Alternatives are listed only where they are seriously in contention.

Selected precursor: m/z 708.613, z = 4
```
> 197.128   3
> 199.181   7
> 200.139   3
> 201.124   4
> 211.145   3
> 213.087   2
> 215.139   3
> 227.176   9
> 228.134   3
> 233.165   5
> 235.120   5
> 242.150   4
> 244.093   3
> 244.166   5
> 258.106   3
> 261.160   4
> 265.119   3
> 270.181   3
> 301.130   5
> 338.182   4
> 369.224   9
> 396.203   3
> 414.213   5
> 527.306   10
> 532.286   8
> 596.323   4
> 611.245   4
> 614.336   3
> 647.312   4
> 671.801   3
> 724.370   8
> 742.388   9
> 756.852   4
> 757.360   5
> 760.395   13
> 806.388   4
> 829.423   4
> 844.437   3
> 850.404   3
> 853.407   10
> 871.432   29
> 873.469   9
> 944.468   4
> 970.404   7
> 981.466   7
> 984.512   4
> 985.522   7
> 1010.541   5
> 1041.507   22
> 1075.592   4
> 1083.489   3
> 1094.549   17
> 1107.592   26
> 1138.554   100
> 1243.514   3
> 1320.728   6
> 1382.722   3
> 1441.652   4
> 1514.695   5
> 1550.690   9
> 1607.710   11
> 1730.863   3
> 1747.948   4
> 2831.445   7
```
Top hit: KTC[+57.0215]EEH[+57.0215]QLC[+57.0215]VVAVLPHILDTGAAGR - 25%; alternatively [+57.0215]-KTC[+57.0215]EEHQLC[+57.0215]VVAVLPHILDTGAAGR - 20%; alternatively K[+57.0215]TC[+57.0215]EEHQLC[+57.0215]VVAVLPHILDTGAAGR - 10%; alternatively KTC[+57.0215]EE[+57.0215]HQLC[+57.0215]VVAVLPHILDTGAAGR - 10%; alternatively something else - 35%
These differ only in where the modification sits.
Neutral mass: 2830.423 Da
Marked peaks (first sequence):
```
> 197.128   3 unassigned
> 199.181   7 unassigned
> 200.139   3 unassigned
> 201.124   4 unassigned
> 211.145   3 unassigned
> 213.087   2 unassigned
> 215.139   3 unassigned
> 227.176   9 unassigned
> 228.134   3 unassigned
> 233.165   5 unassigned
> 235.120   5 unassigned
> 242.150   4 unassigned
> 244.093   3 unassigned
> 244.166   5 unassigned
> 258.106   3 unassigned
> 261.160   4 unassigned
> 265.119   3 unassigned
> 270.181   3 internal VVA
> 301.130   5 unassigned
> 338.182   4 unassigned
> 369.224   9 unassigned
> 396.203   3 unassigned
> 414.213   5 y5-NH3+
> 527.306   10 unassigned
> 532.286   8 y6+
> 596.323   4 unassigned
> 611.245   4 unassigned
> 614.336   3 unassigned
> 647.312   4 y7+
> 671.801   3 b10++
> 724.370   8 unassigned
> 742.388   9 y8-H2O+
> 756.852   4 b12++
> 757.360   5 b12++ 13C
> 760.395   13 y8+
> 806.388   4 b13++
> 829.423   4 unassigned
> 844.437   3 unassigned
> 850.404   3 unassigned
> 853.407   10 unassigned
> 871.432   29 unassigned
> 873.469   9 unassigned
> 944.468   4 unassigned
> 970.404   7 b7+
> 981.466   7 unassigned
> 984.512   4 unassigned
> 985.522   7 unassigned
> 1010.541   5 y10+
> 1041.507   22 unassigned
> 1075.592   4 unassigned
> 1083.489   3 b8+
> 1094.549   17 unassigned
> 1107.592   26 y11+
> 1138.554   100 unassigned
> 1243.514   3 b9+
> 1320.728   6 unassigned
> 1382.722   3 unassigned
> 1441.652   4 b11+
> 1514.695   5 unassigned
> 1550.690   9 unassigned
> 1607.710   11 unassigned
> 1730.863   3 unassigned
> 1747.948   4 unassigned
> 2831.445   7 precursor+
```

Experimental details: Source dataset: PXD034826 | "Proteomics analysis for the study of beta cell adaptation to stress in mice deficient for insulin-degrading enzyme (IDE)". The sample was taken from Mus musculus. Digested with trypsin. Tandem mass spectra were obtained on timsTOF. Fragment peaks have been charge-reduced to 1+ wherever their charge could be determined.